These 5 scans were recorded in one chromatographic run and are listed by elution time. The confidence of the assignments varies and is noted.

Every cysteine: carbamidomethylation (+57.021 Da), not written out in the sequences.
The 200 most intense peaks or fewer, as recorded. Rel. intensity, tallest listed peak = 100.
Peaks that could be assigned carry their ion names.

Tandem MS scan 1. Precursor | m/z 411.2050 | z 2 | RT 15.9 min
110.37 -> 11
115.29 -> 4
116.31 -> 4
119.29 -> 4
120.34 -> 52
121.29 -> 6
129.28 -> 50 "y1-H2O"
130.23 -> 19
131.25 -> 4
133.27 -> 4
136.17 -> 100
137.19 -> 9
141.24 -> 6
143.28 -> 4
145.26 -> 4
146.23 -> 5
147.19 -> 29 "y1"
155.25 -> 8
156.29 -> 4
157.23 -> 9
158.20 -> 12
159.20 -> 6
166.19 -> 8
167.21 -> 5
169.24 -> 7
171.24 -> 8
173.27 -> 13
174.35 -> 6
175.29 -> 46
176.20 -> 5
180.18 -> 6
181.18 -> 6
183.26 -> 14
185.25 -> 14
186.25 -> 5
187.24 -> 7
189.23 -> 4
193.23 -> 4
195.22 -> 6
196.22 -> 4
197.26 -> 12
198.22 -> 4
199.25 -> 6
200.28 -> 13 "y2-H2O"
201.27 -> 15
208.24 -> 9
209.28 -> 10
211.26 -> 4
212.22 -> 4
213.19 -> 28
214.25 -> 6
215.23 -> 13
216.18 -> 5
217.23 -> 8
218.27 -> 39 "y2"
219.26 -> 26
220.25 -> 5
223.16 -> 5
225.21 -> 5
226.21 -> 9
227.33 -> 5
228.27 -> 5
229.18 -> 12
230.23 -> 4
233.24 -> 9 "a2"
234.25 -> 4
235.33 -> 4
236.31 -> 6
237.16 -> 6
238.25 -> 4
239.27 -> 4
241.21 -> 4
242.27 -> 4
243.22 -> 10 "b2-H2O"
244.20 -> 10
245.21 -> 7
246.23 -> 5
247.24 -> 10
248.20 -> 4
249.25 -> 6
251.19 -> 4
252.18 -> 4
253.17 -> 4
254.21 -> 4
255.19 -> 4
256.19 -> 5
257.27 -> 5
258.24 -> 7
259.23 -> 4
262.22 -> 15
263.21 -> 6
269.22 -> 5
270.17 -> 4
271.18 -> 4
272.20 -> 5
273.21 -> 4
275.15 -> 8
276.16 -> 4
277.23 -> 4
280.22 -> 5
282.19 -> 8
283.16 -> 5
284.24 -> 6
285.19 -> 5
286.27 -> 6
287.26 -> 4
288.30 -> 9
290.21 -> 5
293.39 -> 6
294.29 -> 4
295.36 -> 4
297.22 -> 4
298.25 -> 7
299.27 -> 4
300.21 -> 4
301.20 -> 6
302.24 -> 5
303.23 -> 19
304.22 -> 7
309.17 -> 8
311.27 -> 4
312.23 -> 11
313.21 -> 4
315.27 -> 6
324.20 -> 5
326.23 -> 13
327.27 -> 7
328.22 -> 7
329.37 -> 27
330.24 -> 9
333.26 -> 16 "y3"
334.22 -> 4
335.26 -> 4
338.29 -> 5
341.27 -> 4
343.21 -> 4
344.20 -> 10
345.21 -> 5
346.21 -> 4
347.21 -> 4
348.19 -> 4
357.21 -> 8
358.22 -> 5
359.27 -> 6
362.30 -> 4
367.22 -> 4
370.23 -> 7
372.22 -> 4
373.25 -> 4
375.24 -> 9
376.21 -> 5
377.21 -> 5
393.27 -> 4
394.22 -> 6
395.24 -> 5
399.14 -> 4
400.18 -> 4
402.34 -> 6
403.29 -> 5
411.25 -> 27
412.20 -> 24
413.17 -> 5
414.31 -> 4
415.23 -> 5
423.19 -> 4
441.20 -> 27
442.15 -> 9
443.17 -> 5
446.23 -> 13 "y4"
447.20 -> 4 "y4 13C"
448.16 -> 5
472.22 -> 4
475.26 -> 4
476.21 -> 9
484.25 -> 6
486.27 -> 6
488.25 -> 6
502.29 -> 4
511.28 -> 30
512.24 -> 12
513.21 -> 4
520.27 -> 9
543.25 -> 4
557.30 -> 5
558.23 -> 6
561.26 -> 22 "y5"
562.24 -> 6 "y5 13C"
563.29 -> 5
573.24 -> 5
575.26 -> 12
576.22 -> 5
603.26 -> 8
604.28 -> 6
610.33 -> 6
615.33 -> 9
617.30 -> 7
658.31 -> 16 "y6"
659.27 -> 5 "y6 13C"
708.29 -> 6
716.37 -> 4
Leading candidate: YPDLDAK (prob. 95%)

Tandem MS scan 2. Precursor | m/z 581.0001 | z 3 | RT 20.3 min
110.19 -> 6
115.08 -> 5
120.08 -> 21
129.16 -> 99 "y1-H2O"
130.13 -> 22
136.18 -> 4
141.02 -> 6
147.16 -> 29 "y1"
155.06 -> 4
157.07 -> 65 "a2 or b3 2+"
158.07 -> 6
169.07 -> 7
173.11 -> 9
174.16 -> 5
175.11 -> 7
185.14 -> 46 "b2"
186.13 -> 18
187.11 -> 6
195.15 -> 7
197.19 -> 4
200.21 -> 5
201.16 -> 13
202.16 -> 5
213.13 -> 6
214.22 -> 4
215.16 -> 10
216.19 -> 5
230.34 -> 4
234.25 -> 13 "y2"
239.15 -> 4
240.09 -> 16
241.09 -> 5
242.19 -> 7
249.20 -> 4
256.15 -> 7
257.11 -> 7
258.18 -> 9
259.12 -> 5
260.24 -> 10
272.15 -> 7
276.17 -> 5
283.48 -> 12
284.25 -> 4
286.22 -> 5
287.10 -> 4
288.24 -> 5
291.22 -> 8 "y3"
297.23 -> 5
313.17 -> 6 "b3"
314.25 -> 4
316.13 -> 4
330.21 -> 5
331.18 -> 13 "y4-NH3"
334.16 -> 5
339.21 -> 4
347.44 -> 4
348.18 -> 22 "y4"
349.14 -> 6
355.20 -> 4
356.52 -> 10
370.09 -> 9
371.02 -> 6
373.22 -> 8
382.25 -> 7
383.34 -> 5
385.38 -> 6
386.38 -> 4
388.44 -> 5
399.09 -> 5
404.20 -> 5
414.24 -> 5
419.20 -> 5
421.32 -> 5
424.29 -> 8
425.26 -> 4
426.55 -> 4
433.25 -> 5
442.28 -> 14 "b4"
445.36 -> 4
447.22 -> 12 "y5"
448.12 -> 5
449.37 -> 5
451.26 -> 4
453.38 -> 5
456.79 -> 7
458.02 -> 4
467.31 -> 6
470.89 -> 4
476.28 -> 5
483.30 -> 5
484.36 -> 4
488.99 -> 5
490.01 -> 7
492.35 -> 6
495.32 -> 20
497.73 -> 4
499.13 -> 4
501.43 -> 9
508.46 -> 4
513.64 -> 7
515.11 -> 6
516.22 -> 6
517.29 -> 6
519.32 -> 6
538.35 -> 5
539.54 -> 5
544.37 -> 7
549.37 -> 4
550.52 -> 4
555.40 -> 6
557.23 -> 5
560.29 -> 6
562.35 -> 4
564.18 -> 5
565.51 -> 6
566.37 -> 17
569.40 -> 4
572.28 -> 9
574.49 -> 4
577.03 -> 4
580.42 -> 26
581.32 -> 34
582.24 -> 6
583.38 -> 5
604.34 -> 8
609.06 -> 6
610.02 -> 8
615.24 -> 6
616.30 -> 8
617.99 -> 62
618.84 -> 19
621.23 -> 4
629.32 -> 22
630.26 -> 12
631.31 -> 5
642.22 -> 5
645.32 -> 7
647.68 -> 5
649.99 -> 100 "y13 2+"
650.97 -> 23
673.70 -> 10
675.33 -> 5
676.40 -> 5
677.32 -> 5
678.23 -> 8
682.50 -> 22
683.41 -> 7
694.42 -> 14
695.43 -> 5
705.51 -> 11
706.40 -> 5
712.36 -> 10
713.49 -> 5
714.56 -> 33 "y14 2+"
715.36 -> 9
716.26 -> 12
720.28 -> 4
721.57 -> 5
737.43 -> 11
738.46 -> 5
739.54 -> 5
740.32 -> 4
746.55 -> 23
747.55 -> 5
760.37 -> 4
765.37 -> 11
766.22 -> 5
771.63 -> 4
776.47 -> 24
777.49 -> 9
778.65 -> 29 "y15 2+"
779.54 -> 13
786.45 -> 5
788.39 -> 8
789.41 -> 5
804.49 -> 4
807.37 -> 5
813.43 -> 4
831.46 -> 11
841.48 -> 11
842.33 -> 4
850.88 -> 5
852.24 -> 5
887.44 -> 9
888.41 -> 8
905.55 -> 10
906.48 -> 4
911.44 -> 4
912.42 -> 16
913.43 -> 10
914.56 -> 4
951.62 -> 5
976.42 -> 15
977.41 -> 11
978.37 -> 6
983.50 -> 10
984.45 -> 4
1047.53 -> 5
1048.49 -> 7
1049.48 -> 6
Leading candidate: ALKEPARPM(+15.99)VAIVGGSK isolated at M+1 (prob. 90%)

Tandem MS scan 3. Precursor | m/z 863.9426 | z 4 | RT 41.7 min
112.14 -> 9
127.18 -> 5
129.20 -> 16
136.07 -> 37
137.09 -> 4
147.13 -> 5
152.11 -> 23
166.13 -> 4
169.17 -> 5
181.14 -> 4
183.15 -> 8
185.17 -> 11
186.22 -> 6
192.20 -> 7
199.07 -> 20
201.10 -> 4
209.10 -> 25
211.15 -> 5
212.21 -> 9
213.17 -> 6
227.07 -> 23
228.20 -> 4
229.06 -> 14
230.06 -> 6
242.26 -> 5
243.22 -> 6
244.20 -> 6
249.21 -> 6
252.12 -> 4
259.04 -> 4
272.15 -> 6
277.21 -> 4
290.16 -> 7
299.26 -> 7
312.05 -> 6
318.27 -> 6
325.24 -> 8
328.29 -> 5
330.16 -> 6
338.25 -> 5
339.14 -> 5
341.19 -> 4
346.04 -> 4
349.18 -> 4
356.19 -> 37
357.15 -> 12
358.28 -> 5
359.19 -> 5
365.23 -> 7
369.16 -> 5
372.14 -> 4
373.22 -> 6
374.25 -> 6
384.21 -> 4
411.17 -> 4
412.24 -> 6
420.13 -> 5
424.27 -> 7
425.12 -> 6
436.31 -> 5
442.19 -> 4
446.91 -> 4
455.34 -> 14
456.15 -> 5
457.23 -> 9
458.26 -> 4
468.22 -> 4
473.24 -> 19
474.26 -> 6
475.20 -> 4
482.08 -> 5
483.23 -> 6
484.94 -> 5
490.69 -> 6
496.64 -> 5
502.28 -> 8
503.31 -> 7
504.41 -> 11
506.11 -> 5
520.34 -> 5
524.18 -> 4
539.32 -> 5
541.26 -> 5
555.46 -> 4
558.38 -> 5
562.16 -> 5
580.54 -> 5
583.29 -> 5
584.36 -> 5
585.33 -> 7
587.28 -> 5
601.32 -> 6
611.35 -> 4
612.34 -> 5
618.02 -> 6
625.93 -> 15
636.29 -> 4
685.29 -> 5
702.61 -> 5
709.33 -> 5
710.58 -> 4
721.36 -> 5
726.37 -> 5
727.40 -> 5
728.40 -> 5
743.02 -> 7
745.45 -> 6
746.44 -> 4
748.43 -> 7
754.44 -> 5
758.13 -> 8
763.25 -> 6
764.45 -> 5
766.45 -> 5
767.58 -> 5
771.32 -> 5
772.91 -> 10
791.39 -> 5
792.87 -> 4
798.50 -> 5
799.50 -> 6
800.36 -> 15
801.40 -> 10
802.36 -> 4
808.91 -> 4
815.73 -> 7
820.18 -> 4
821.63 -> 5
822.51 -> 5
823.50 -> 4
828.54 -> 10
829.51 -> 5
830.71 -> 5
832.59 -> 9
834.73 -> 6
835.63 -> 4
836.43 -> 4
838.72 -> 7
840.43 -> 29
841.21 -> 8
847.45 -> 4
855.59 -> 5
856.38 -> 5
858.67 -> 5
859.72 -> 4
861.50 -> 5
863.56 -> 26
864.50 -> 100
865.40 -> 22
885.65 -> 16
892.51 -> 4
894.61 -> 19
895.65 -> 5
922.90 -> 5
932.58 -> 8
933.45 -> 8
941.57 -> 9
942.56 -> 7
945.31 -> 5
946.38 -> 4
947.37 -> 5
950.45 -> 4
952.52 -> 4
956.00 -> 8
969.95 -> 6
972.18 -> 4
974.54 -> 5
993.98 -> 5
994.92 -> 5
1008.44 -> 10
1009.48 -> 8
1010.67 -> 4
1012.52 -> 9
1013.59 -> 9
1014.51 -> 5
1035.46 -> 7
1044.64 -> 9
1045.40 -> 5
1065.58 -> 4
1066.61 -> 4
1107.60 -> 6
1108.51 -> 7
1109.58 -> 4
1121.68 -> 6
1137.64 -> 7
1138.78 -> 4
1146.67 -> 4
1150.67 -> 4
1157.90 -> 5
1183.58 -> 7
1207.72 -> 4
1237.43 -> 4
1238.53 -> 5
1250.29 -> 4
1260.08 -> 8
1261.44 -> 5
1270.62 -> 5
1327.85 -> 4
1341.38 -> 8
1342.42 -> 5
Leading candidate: no reliable match

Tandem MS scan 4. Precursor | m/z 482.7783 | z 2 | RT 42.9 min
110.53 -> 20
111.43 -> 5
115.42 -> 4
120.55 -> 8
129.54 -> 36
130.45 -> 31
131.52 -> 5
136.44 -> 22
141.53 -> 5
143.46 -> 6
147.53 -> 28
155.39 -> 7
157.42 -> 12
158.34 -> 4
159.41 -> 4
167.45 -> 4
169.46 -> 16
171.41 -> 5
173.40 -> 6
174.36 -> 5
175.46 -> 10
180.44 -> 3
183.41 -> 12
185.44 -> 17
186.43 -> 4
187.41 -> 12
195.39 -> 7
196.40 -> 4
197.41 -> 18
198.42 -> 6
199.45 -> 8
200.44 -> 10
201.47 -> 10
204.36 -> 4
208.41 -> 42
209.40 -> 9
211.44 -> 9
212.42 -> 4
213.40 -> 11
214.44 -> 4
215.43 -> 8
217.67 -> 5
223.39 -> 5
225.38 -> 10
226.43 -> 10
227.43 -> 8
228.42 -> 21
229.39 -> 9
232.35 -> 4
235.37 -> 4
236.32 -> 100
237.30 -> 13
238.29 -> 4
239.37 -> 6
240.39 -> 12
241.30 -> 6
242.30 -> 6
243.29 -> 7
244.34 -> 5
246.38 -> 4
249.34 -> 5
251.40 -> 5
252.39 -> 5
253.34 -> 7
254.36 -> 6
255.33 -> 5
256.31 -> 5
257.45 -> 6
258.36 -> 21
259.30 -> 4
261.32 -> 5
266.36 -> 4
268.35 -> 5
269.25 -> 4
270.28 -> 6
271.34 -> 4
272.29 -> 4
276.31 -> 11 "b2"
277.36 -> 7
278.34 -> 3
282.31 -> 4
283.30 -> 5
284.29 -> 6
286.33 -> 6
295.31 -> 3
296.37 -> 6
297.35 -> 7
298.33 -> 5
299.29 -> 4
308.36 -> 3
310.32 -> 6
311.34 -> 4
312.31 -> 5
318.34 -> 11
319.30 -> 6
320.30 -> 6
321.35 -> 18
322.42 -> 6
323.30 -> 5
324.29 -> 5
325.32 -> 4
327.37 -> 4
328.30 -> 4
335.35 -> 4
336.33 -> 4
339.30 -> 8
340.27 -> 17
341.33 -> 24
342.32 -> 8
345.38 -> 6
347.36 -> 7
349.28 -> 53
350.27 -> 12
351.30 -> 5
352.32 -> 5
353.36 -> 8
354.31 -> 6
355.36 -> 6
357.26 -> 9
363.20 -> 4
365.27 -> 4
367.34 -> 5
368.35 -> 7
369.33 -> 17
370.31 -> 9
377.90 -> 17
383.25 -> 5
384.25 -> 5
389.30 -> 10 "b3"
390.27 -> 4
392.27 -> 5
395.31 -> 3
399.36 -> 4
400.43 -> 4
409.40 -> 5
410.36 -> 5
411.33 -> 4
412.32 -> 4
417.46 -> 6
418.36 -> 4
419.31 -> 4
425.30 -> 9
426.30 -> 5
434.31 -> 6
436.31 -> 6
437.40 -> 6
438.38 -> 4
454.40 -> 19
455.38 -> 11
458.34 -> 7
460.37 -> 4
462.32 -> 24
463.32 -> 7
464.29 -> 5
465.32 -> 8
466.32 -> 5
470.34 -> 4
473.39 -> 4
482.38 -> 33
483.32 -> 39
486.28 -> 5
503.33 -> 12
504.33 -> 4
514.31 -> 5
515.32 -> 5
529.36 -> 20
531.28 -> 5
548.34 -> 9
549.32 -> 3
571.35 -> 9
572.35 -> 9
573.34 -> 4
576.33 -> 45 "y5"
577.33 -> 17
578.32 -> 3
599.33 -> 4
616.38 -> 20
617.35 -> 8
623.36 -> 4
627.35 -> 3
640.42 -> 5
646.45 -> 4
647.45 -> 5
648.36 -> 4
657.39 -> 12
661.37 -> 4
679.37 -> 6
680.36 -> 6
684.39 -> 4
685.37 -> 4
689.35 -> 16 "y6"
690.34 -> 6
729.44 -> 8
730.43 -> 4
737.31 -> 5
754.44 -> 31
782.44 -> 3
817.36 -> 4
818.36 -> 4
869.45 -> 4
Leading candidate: KM(+15.99)ISTIQK (prob. 50%)

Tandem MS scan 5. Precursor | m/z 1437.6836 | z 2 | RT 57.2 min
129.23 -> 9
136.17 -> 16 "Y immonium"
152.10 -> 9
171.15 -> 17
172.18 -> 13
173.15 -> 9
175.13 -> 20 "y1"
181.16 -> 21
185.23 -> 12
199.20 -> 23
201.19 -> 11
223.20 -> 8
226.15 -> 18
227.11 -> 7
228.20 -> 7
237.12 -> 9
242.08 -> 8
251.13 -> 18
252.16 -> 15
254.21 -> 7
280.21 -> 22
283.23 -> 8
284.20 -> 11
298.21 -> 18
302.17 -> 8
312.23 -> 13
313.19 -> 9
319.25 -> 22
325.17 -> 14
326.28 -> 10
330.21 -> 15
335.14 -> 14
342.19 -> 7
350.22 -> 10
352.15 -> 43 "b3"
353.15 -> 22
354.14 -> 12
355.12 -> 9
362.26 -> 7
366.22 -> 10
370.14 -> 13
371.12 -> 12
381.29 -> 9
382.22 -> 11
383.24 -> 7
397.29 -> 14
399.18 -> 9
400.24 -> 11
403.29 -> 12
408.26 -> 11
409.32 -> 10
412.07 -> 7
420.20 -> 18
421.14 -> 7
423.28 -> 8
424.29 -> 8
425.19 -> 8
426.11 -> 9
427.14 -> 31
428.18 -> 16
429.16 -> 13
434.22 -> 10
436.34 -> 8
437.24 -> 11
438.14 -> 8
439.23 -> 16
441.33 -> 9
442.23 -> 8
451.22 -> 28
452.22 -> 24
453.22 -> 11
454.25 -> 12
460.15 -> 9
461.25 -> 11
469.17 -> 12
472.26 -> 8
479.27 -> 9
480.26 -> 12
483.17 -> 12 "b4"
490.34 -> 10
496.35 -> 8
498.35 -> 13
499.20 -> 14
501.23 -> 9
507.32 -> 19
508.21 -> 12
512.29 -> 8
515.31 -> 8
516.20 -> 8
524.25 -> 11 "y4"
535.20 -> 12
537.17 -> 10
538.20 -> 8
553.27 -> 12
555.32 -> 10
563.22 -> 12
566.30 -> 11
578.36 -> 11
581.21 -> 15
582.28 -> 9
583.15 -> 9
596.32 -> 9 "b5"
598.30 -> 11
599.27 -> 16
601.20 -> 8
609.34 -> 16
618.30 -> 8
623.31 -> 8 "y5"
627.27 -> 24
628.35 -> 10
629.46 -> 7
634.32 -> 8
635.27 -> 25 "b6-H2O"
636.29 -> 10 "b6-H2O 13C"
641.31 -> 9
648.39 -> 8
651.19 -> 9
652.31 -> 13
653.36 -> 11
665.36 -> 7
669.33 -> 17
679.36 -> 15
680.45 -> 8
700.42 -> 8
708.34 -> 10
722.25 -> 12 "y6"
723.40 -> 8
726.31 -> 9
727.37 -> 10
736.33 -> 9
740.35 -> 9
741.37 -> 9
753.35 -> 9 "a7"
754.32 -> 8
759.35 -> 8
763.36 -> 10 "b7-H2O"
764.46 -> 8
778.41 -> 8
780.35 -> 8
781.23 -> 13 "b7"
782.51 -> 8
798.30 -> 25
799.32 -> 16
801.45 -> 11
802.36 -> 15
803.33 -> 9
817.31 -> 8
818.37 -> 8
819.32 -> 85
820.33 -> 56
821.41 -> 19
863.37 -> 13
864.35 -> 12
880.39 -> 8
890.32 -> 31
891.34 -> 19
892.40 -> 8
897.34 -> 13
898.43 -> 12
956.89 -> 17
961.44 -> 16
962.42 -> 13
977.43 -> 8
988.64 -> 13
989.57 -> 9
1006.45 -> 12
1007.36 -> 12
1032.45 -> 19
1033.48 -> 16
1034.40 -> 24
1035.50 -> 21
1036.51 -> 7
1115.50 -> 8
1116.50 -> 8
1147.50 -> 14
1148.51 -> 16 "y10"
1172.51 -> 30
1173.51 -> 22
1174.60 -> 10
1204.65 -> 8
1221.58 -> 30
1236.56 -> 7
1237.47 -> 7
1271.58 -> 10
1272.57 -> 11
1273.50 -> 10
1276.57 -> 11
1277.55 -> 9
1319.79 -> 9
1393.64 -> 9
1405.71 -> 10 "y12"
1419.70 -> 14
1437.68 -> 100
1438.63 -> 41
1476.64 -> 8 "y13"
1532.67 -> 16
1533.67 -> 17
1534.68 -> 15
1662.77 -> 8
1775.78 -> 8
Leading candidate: FGM(+15.99)MLGQGMDVQSAQEKIGQVVEGYR (prob. 40%)

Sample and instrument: Organism: Escherichia coli. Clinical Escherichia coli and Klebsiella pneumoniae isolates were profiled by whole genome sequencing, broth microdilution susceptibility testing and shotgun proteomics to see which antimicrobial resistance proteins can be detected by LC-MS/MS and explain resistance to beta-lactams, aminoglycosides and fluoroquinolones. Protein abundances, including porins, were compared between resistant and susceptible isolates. Conditions of this sample: material: cell pellet; medium: Mueller-Hinton II broth; time: overnight culture. The protease here was trypsin. Data were collected with HCD fragmentation on Orbitrap Fusion Lumos. The fragment scans are low resolution (about ±0.5 m/z).